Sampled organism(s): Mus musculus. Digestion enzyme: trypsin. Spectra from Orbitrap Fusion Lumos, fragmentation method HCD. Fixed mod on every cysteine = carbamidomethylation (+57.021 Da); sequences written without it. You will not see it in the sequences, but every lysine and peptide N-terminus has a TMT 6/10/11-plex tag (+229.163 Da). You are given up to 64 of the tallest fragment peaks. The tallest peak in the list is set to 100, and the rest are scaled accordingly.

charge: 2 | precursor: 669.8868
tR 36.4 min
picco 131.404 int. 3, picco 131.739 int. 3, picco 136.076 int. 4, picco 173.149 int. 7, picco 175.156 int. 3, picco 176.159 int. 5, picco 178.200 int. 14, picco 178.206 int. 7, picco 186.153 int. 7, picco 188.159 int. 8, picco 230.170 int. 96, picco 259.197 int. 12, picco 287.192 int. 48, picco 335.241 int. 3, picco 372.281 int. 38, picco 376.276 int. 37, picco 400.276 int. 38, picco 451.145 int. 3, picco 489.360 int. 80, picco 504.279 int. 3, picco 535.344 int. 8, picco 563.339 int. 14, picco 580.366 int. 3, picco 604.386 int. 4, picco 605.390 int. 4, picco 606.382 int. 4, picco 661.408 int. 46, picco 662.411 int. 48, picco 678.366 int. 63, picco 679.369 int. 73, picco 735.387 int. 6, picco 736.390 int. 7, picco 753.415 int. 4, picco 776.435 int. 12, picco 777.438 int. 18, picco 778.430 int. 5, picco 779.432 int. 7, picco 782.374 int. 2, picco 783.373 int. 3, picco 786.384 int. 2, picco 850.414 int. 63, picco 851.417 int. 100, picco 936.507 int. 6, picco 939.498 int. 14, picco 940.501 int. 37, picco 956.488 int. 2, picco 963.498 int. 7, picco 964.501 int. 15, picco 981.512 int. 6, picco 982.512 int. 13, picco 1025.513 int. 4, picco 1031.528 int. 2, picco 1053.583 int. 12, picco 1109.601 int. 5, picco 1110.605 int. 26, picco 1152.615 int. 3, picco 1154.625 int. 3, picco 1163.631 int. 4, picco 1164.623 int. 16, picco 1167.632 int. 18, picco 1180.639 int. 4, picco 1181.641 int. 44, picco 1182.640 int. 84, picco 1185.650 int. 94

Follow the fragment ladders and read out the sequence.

Precursor m/z 669.8868 at 2+ works out to 1337.759 Da neutral mass.

Stepping through the y ions from the C-terminus, beginning from water plus a proton (19.018):
y1 376.276: +357.258 = K(+229.16)
y2 489.360: +113.084 = L/I
y3 604.386: +115.026 = D
y4 661.408: +57.022 = G
y5 776.435: +115.027 = D
y6 939.498: +163.063 = Y
The gap from the last y ion to the whole peptide (MH+) is 399.27, which corresponds to a mass that would fit A + V, or G + L/I, after taking off the terminal +229.16

b ladder as read from the N-terminus, with a proton (1.007) as the base:
b1 287.192: +286.185 = G with the terminal +229.16
b2 400.276: +113.084 = L/I
b3 563.339: +163.063 = Y
b4 678.366: +115.027 = D
b5 735.387: +57.021 = G
b6 850.414: +115.027 = D
b7 963.498: +113.084 = L/I
Gap between the last b ion and the whole peptide (MH+, less water): 357.26 = K(+229.16)

Assigned peptide GIYDGDLK, theoretical mass 1337.760 Da. Note that the steps do not separate L from I.

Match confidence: 0.99
Labelled peaks:
230.170 tag ion
489.360 y2
850.414 b6
678.366 b4
287.192 b1
661.408 y4
372.281 a2
400.276 b2
376.276 y1
939.498 y6
563.339 b3
259.197 a1
776.435 y5
535.344 a3
963.498 b7
735.387 b5
604.386 y3
136.076 immonium Y
451.145 int. YDGD